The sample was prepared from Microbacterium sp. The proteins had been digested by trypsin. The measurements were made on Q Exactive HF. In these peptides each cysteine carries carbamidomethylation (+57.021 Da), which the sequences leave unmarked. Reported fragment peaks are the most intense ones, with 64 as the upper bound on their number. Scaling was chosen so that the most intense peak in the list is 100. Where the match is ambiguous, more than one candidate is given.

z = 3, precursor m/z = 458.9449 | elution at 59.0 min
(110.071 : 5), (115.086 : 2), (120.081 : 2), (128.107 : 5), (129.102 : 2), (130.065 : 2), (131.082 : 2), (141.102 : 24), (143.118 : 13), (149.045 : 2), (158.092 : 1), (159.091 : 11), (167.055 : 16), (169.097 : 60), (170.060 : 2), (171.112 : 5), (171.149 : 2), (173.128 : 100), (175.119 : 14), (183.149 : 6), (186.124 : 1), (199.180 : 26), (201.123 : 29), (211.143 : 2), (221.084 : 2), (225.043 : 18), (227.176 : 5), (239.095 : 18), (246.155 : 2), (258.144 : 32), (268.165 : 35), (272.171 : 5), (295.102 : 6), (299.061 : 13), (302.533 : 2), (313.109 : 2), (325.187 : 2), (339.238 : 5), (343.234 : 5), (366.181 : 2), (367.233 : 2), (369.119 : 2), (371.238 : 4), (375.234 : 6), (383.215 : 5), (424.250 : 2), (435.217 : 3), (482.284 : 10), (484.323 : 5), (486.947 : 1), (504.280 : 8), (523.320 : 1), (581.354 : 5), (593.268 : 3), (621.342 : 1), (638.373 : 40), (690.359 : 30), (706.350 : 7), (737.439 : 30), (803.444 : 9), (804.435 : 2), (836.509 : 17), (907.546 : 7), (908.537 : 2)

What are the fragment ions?
110.071	imm H
141.102	internal-PA-CO
143.118	internal-LG-CO
158.092	y1-NH3
169.097	internal-PA
171.112	internal-LG
173.128	a2
175.119	y1
183.149	internal-LP-CO
201.123	b2
211.143	internal-LP
246.155	y2
258.144	b3
268.165	internal-GLP
367.233	internal-PAVV
383.215	y3
482.284	y4
523.320	internal-PAVVGV
581.354	y5
621.342	y6-NH3
638.373	y6
737.439	y7
836.509	y8
907.546	y9

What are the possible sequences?
1. SLGLPAVVGVVHAR | 99%

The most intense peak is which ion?
The signal at m/z 173.128 is annotated a2: the first 2 residues (SL), charge 1+, minus CO.

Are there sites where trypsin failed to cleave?
No.

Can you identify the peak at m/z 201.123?
m/z 201.123 is due to b2, that is, the first 2 residues (SL), charge 1+.